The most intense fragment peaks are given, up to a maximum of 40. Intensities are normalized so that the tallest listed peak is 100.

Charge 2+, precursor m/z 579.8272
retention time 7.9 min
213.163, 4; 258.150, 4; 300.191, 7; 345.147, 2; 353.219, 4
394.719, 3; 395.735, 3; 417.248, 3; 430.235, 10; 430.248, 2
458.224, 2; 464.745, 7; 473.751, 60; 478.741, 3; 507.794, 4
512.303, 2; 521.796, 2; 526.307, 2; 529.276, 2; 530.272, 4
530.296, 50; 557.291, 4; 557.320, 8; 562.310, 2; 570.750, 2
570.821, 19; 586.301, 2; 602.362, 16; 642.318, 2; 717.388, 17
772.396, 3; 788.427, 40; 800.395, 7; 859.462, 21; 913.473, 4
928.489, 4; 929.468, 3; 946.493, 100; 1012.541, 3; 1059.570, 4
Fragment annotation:
946.493	y9
473.751	y9++
530.296	y10++
788.427	y7
859.462	y8
570.821	parent-H2O++
717.388	y6
602.362	y5
430.235	y8++
464.745	y9-H2O++
300.191	b3
353.219	b4-H2O
557.291	b6
1059.570	y10
928.489	y9-H2O
913.473	b9
417.248	y4
929.468	y9-NH3
394.719	y7++
1012.541	b10
Peptide call: VLSAADK[Carbamidomethyl]GNVK
Probability: 75%
Next best: something else (25%)
Observed mass: 1157.640 Da

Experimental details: Species sampled: Bos taurus. The study examines the gut microbiome of a herd of rewilded cattle foraging on forest plants, grasses and seaweeds, using metagenomics, metaproteomics and plant DNA sequencing. Faecal samples from one collection period were analysed by metaproteomics to see which forages are digested and how microbial functions look. Sample details: material: feces; setting: rewilded free-ranging herd, forest and coastal foraging; extract: microbial cell protein, in-gel tryptic digest. Protease for the digest: trypsin. For these measurements the instrument was timsTOF Pro.